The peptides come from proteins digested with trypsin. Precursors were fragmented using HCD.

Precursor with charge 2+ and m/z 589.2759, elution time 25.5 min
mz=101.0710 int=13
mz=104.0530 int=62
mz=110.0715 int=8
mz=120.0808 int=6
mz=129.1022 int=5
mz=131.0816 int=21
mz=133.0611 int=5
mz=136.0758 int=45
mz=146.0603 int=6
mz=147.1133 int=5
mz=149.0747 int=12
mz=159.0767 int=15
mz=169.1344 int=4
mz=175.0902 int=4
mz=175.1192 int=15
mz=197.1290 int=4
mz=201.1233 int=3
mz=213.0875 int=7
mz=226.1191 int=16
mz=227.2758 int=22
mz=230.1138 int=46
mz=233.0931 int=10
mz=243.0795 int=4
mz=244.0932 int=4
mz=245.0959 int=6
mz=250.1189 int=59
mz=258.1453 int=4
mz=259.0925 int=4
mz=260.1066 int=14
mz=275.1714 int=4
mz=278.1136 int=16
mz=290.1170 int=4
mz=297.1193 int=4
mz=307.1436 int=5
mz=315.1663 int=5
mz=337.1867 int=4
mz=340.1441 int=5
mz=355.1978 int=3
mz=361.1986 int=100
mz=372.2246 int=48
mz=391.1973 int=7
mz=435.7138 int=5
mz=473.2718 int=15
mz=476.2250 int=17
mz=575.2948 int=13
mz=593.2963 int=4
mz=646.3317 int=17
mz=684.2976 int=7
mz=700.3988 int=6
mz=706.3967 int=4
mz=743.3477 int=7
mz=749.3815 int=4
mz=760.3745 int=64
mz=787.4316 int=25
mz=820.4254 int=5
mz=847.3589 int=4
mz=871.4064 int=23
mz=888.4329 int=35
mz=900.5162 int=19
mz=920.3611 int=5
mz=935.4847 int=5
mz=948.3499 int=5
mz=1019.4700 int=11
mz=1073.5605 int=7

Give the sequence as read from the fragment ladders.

Precursor neutral mass is 1176.537 Da (m/z 589.2759, charge state 2+).

The y series goes from the C-terminus, and its starting value is water plus a proton (19.018):
y1 175.1192: +156.1014 = R
y2 361.1986: +186.0794 = W
y3 476.2250: +115.0264 = D
y4 575.2948: +99.0698 = V
y5 646.3317: +71.0369 = A
y6 760.3745: +114.0428 = N
y7 888.4329: +128.0584 = Q
y8 1019.4700: +131.0371 = M
How far from the last y ion to MH+? 158.07 = a gap that may be A + S, or G + T (this step gives no order)

Stepping through the b ions from the N-terminus, beginning from a proton (1.007):
b2 159.0767: +158.0694 = a gap that may be A + S, or G + T (this step gives no order)
b3 290.1170: +131.0403 = M

From these steps alone: <158.0694>MQNAVDWR.

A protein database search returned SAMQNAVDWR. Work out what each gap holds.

The gap of 158.0694 is SA, calculated 158.069.
The whole peptide comes to 1176.535 Da, against 1176.537 measured.

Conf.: secure
Fragment matches: {"175.1192": "y1", "361.1986": "y2", "476.2250": "y3", "575.2948": "y4", "646.3317": "y5", "760.3745": "y6", "888.4329": "y7", "1019.4700": "y8", "159.0767": "b2", "290.1170": "b3", "743.3477": "y6-NH3", "871.4064": "y7-NH3", "435.7138": "y7-H2O++", "131.0816": "a2", "260.1066": "MQ internal", "101.0710": "imm Q", "104.0530": "imm M"}